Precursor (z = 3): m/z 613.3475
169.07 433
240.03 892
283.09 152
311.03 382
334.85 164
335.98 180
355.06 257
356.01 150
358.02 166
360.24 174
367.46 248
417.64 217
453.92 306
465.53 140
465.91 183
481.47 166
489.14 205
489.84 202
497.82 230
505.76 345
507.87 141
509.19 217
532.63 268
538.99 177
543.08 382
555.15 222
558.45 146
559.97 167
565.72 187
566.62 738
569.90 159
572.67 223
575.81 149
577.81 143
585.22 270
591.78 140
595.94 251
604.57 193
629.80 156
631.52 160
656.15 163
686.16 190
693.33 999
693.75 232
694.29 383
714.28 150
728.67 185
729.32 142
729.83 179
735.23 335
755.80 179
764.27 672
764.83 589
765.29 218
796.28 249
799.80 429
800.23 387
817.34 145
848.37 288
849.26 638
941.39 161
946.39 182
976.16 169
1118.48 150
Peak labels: y4 = 509.19; y9 = 1118.48; y9^2+ = 559.97; y12^2+ = 693.33; y13^2+ = 729.32; y14^2+ = 764.27; y15^2+ = 799.80; b3 = 240.03; b4 = 311.03; y16^2+ or y7-NH3 = 848.37
Best candidate: AAPAAAPVARPLKDTFNK
Reliability: 0.90
Not ruled out: none in contention
Modifications: none
Elemental formula: C83H136N24O23
Calculated mass: 1837.0210 Da
Share of listed intensity explained: 25%
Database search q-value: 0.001
Taxon: Cupriavidus necator
Observed mass: 1837.021 Da
Order taken from the database: A1-P3, P7-A9, R10-D14, T15-K18

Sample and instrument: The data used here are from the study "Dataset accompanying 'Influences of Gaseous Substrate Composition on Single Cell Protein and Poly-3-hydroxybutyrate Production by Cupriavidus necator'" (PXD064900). Species of origin: Cupriavidus necator H16. Experimental condition: strain: H16 (ATCC 17699); material: cell pellet; medium: defined minimal medium DSM 55 modified. Proteins were proteolysed with trypsin. Source instrument: Orbitrap Fusion Lumos. The fragment scans are low resolution (about ±0.5 m/z).